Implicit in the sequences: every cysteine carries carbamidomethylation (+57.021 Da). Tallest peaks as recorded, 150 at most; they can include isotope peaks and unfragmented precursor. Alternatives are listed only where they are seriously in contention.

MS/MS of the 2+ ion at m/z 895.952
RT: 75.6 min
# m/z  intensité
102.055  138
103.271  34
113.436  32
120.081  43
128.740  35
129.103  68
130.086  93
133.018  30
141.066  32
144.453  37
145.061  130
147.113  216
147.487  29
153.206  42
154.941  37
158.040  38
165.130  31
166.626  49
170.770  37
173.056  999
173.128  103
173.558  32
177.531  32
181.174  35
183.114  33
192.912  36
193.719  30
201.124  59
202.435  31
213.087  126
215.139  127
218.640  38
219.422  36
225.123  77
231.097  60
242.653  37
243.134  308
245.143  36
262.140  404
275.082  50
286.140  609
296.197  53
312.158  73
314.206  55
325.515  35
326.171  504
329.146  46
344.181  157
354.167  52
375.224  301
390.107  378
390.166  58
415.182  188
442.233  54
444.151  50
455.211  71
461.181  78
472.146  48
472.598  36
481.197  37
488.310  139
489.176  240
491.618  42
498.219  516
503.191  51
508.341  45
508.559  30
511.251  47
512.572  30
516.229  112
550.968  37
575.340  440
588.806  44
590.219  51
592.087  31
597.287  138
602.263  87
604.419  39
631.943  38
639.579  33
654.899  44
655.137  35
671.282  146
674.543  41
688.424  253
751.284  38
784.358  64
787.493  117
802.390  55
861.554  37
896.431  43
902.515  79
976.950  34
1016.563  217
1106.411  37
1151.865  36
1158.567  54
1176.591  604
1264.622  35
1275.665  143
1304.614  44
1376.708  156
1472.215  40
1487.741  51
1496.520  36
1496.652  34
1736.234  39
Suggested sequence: (carb)-ELETVCNDVLSLLDK (99%)
Modifications: carbamylation on the N-terminus; Elemental formula: C75H127N19O29S; Monoisotopic mass: 1789.8768 Da; Explained intensity: 75%; Neutral mass: 1789.889 Da
Fragment matches: 102.055 imm(E); 129.103 y(1)-H2O; 130.086 y(1)-NH3; 145.061 a(1); 147.113 y(1); 173.056 b(1); 173.128 internal TV-CO; 183.114 internal TV-H2O; 201.124 internal TV; 213.087 internal ET-H2O; 215.139 internal LE-CO; 225.123 internal LE-H2O; 231.097 internal ET; 243.134 internal LE; 262.140 y(2); 275.082 internal CN; 286.140 b(2); 296.197 internal LSL-H2O; 314.206 internal LSL; 326.171 internal LET-H2O; 329.146 internal NDV; 344.181 internal LET; 375.224 y(3); 390.107 internal CND; 415.182 b(3); 442.233 internal NDVL; 488.310 y(4); 489.176 internal VCND; 498.219 b(4)-H2O; 516.229 b(4); 575.340 y(5); 588.806 y(10)^2+; 597.287 b(5)-H2O; 688.424 y(6); 787.493 y(7); 902.515 y(8); 1016.563 y(9); 1176.591 y(10); 1275.665 y(11); 1376.708 y(12); 1487.741 y(13)-H2O

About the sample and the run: The origin of the sample is Homo sapiens. Conditions of this sample: clinical group: histologically normal; time: adult; material: lung; extract: basic reversed-phase peptide fractionation; method: basic reversed-phase fractionation, LTQ Orbitrap Velos; fraction: 21. The digest was prepared with trypsin. Fragmentation technique: HCD.